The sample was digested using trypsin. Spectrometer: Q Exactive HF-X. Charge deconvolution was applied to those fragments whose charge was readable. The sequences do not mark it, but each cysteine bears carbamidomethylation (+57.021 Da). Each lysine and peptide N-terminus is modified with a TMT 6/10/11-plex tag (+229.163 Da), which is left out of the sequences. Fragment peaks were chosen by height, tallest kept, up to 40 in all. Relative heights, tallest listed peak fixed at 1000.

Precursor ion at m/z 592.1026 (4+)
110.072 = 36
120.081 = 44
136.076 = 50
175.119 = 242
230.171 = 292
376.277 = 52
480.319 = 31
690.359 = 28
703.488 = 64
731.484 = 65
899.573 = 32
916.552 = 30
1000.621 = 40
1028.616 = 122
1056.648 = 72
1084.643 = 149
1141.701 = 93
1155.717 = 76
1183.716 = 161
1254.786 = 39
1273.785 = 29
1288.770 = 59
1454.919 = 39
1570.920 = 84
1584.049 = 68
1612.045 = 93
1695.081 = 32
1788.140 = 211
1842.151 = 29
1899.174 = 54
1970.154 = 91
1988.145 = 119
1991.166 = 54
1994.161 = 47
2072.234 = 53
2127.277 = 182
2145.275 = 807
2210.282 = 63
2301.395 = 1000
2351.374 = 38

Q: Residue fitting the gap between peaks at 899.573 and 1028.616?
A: The step is 129.043; glutamate (E) has residue mass 129.043 and matches it.

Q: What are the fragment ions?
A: 175.12 -> y1 +R, 731.48 -> b3 +SGK, 899.57 -> b5 +PA, 1028.62 -> b6 +E, 1141.70 -> b7 +L, 1254.79 -> b8 +L, 1612.05 -> b9 +K, 690.36 -> y6-CH4SO, 1273.79 -> y9-CH4SO, 1570.92 -> y12-CH4SO, 1695.08 -> b10-CH4SO, 1842.15 -> b11-CH4SO, 1899.17 -> b12-CH4SO, 2127.28 -> b14-CH4SO, 703.49 -> a3, 1000.62 -> a6, 1584.05 -> a9, 120.08 -> imm. F, 230.17 -> intact tag

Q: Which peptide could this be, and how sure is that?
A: SGKPAELLKM[Oxidation]FGIDR, very high

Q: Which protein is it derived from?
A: Transketolase (TKT, P29401), residues 595 to 609.

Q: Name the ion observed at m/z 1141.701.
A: At m/z 1141.701 the ion is b7, which denotes the first 7 residues (SGKPAEL), charge 1+.